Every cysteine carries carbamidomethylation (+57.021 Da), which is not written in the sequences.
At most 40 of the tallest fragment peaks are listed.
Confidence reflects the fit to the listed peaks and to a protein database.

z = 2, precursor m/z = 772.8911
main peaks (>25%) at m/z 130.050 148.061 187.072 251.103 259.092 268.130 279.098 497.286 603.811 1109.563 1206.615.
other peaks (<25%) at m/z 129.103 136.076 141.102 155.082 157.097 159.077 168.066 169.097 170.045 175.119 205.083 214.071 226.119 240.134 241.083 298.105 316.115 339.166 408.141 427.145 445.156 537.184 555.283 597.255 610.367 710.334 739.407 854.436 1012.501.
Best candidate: (ac)-AGPAPPSADELPGPAR, very strong
Monoisotopic mass: 1543.7631 Da; Precursor error: +3.0 ppm; Explained intensity: 57%; Bond coverage: 9 of 15; From protein: G protein signaling modulator 1 (GPSM1, A0ABI8A336); Residues: 2-17; Species: Felis catus; Observed mass: 1543.768 Da
Explained peaks: 175.119 [y1], 497.286 [y5], 610.367 [y6], 739.407 [y7], 854.436 [y8], 1012.501 [y10], 1109.563 [y11], 555.283 [y11^2], 1206.615 [y12], 603.811 [y12^2], 268.130 [b3], 339.166 [b4], 240.134 [a3], 141.102 [internal PA-CO], 155.082 [internal GP], 159.077 [internal SA], 169.097 [internal PA], 187.072 [internal AD], 226.119 [internal GPA], 298.105 [internal ADE-H2O], 316.115 [internal ADE], 597.255 [internal PPSADE]

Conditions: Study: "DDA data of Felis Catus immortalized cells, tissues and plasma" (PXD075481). The sample comes from Felis catus. Conditions of this sample: material: brain tissue; health: healthy. Proteins were proteolysed with trypsin. Peptides were fragmented with HCD and the spectra were recorded on Q Exactive HF.